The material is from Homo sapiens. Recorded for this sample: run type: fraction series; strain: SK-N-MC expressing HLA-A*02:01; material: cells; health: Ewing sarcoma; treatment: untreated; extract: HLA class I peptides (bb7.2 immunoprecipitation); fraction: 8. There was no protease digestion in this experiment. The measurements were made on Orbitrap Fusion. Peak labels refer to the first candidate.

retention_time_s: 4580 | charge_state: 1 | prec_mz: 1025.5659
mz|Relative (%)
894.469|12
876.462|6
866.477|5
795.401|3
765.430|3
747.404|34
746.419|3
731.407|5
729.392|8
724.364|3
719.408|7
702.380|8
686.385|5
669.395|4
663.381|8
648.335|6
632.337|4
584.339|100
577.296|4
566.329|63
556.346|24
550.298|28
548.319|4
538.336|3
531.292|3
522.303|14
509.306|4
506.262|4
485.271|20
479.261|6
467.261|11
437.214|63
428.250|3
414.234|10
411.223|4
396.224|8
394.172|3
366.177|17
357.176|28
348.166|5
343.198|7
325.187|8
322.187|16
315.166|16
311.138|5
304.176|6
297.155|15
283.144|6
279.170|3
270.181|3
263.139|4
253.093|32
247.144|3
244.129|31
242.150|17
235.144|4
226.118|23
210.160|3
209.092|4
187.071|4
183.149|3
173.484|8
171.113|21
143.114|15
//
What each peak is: 279.170 is y2, 669.395 is y5, 171.113 is b2, 242.150 is b3, 357.176 is b4, 485.271 is b5, 584.339 is b6, 747.404 is b7, 894.469 is b8, 467.261 is b5-H2O, 566.329 is b6-H2O, 729.392 is b7-H2O, 876.462 is b8-H2O, 556.346 is a6, 719.408 is a7, 866.477 is a8, 187.071 is AD internal, 235.144 is VY-CO internal, 244.129 is DK internal, 263.139 is VY internal, 283.144 is YF-CO internal, 311.138 is YF internal, 315.166 is ADK internal, 343.198 is DKV internal, 414.234 is ADKV internal, 428.250 is LADK internal, 506.262 is DKVY internal
Top hit: GLADKVYFL - 0.99
Mods: none
Elemental formula: C50H76N10O13
Precursor mass error: -0.7 ppm
Cleavages seen: 7 of 8
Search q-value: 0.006
Organism: Homo sapiens
Stretches of unproven order: G1-L2